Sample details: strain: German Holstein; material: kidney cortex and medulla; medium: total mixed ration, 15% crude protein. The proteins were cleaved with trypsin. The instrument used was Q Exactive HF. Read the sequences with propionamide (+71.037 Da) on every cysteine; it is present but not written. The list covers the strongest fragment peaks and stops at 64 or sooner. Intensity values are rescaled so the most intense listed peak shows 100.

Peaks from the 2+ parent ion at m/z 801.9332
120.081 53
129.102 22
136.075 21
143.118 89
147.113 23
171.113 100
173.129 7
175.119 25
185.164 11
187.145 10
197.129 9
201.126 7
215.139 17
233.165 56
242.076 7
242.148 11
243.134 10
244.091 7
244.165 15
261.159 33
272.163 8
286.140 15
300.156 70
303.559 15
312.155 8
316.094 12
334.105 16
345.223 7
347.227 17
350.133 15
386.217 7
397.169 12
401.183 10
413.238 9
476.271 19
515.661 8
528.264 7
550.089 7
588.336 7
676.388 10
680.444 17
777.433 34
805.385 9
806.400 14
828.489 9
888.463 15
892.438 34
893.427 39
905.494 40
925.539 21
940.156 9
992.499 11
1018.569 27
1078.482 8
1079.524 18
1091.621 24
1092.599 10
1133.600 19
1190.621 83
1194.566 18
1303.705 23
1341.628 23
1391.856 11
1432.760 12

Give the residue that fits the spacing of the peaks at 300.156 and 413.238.
For a gap of 113.082, the match is leucine or isoleucine (L/I), with residue mass 113.084.

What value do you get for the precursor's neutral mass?
Applying (m/z − 1.00728) × 2 yields 1601.852 Da.

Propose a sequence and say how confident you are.
1. GIELGDIQTSIESIK, 99%

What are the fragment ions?
147.113 (y1); 347.227 (y3); 476.271 (y4); 676.388 (y6); 777.433 (y7); 905.494 (y8); 1018.569 (y9); 1133.600 (y10); 1190.621 (y11); 1303.705 (y12); 1432.760 (y13); 171.113 (b2); 300.156 (b3); 413.238 (b4); 129.102 (y1-H2O); 888.463 (y8-NH3); 143.118 (a2); 272.163 (a3); 215.139 (int IE-CO); 242.148 (int IQ); 243.134 (int IE); 286.140 (int LGD)